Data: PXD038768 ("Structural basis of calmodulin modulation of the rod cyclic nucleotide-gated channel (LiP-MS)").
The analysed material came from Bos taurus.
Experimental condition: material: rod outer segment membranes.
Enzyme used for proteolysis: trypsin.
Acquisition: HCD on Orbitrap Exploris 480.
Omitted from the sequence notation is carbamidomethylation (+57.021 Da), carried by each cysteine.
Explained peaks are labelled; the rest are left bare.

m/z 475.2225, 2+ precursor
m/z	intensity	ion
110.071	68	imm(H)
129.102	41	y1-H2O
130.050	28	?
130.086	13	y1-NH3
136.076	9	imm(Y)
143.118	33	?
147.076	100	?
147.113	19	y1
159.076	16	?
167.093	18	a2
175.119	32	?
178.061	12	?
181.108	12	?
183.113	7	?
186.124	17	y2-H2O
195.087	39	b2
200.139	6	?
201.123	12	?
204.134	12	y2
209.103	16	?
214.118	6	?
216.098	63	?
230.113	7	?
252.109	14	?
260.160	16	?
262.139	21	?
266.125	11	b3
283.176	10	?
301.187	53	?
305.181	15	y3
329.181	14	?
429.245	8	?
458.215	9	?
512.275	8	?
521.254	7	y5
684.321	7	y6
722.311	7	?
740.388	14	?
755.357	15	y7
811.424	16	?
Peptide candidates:
1) GHAYTDTGK | 99%
Precursor mass error: +0.4 ppm
Bonds covered: 6 of 8
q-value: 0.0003
Neutral mass: 948.430 Da
Cleavage: one end was not made by the enzyme
Residues whose order the peaks leave open: G1-H2, T5-D6